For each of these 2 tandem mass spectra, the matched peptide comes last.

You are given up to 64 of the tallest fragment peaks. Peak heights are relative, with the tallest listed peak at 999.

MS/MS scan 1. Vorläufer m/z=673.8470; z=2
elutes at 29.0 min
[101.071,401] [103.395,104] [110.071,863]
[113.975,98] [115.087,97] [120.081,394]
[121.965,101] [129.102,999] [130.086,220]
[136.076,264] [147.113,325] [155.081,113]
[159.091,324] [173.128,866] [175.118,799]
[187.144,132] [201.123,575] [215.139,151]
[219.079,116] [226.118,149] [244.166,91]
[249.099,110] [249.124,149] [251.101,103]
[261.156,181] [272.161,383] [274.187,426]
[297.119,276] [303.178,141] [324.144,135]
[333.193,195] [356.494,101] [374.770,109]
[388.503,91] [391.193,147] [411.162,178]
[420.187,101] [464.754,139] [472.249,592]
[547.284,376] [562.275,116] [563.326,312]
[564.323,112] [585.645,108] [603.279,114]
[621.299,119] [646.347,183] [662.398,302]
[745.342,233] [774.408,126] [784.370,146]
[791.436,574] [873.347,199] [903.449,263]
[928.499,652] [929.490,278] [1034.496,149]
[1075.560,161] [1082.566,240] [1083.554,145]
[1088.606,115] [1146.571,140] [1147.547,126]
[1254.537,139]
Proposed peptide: TVAM[Oxidation]HEVFLQR
Match confidence: very strong, 99%
Lower-ranked matches: nothing close
Molecular formula: C59H95N17O17S
Calculated monoisotopic mass: 1345.6813 Da
Residues whose order the peaks leave open: T1-V2, F8-L9
Fragment annotation: 175.12 = y1, 303.18 = y2, 563.33 = y4, 662.40 = y5, 791.44 = y6, 928.50 = y7, 464.75 = y7++, 1146.57 = y9, 201.12 = b2, 272.16 = b3, 784.37 = b7, 774.41 = y6-NH3, 1082.57 = y9-CH4SO, 621.30 = b6-CH4SO, 173.13 = a2, 244.17 = a3, 219.08 = internal-AM[Oxidation], 101.07 = Q immonium, 110.07 = H immonium, 120.08 = F immonium

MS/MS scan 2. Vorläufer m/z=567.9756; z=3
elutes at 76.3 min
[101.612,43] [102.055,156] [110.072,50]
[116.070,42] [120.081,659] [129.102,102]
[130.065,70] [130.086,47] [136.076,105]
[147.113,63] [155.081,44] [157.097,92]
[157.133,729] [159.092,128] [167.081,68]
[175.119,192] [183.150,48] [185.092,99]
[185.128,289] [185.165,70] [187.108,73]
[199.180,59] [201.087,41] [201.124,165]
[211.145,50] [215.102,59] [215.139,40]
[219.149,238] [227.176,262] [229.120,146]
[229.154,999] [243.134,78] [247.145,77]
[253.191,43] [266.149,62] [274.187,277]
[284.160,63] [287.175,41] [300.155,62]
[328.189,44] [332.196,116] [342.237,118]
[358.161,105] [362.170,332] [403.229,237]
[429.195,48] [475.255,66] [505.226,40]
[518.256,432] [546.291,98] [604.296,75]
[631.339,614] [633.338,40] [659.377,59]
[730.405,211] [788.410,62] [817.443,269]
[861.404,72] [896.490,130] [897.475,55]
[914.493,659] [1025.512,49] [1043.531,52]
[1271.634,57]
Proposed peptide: AIFVDLEPSVIDEVR
Match confidence: very strong, 99%
Lower-ranked matches: nothing close
Molecular formula: C77H124N18O25
Calculated monoisotopic mass: 1700.8985 Da
Residues whose order the peaks leave open: A1-I2
Fragment annotation: 175.12 = y1, 274.19 = y2, 403.23 = y3, 518.26 = y4, 631.34 = y5, 730.41 = y6, 817.44 = y7, 914.49 = y8, 1043.53 = y9, 1271.63 = y11, 185.13 = b2, 332.20 = b3, 546.29 = b5, 659.38 = b6, 788.41 = b7, 896.49 = y8-H2O, 157.13 = a2, 157.10 = internal-PS-CO, 167.08 = internal-PS-H2O, 185.09 = internal-PS, 187.11 = internal-SV, 215.10 = internal-VD, 215.14 = internal-LE-CO, 219.15 = internal-FV-CO, 243.13 = internal-LE, 247.15 = internal-FV, 266.15 = internal-PSV-H2O, 284.16 = internal-PSV, 328.19 = internal-VDL, 358.16 = internal-DLE, 362.17 = internal-FVD, 475.26 = internal-IFVD, 102.06 = E immonium, 120.08 = F immonium

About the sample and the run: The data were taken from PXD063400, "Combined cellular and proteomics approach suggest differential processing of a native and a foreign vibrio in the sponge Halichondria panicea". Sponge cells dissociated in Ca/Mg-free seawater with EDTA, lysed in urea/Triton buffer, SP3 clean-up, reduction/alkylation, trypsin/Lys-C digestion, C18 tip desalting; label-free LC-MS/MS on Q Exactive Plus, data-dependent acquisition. Experimental condition: organism: Halichondria panicea; material: dissociated sponge cells. Proteins were cut into peptides with trypsin. Fragmentation: HCD; instrument: Q Exactive Plus.